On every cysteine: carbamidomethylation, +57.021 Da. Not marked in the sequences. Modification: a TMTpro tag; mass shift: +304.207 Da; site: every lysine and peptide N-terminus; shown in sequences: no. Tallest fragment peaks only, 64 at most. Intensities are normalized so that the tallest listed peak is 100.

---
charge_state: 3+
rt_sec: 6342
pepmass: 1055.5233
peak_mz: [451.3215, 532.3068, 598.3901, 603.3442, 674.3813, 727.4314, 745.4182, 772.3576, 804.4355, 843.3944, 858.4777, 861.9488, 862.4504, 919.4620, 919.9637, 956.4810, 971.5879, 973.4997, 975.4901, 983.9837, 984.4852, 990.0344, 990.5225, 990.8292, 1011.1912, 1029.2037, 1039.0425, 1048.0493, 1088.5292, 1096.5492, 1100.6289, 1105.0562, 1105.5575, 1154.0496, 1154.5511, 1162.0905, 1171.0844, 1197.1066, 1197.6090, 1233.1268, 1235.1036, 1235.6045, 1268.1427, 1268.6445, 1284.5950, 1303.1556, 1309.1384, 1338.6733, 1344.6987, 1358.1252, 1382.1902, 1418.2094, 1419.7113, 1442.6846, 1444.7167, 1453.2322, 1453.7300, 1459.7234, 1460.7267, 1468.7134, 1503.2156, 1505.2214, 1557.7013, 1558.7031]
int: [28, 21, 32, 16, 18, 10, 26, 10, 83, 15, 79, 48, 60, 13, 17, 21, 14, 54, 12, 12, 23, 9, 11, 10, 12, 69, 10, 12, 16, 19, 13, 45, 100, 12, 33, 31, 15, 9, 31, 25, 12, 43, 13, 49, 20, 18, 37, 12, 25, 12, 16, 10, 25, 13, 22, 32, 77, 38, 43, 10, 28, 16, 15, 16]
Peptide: SAS[Phospho]AAAILEEDDSKDDMEFK
P(correct): 0.70
Alternative assignments: S[Phospho]ASAAAILEEDDSKDDMEFK (confidence 0.30)
These differ only in where the modification sits.
Observed mass: 3163.548 Da
Annotated peaks, taking the likeliest candidate: 451.3215 y1, 532.3068 b3-98, 598.3901 y2, 603.3442 b4-98, 674.3813 b5-98, 727.4314 y3, 745.4182 b6-98, 772.3576 b5, 804.4355 y8(2+), 843.3944 b6, 858.4777 y4, 861.9488 y9(2+), 862.4504 y9(2+) iso1, 919.4620 y10(2+), 919.9637 y10(2+) iso1, 956.4810 b7, 971.5879 b8-98, 973.4997 y5, 983.9837 y11(2+), 984.4852 y11(2+) iso1, 990.0344 b14-98(2+), 1088.5292 y6, 1100.6289 b9-98, 1105.0562 y13(2+), 1105.5575 y13(2+) iso1, 1154.0496 b16(2+), 1197.1066 y15(2+), 1235.1036 b18-98(2+), 1268.1427 y17(2+), 1344.6987 b11-98, 1442.6846 b11, 1459.7234 b12-98, 1460.7267 b12-98 iso1, 1557.7013 b12, 1558.7031 b12 iso1

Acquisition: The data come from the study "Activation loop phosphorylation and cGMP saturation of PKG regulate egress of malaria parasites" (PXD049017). The sample was prepared from Plasmodium falciparum 3D7. Experimental condition: strain: 3D7; material: schizonts; treatment: compound 2 for 2 h then washout for 15 min; extract: phosphopeptides (SMOAC TiO2 and Fe-NTA), high pH reversed-phase fraction; tmt mix: PKG-GFP control, pkg T695A and pkg T695E lines (rapamycin treated), 3 biological x 2 technical replicates; fraction: 4. Digestion of the proteins employed trypsin. Spectra were acquired by CID fragmentation; the instrument was Orbitrap Eclipse.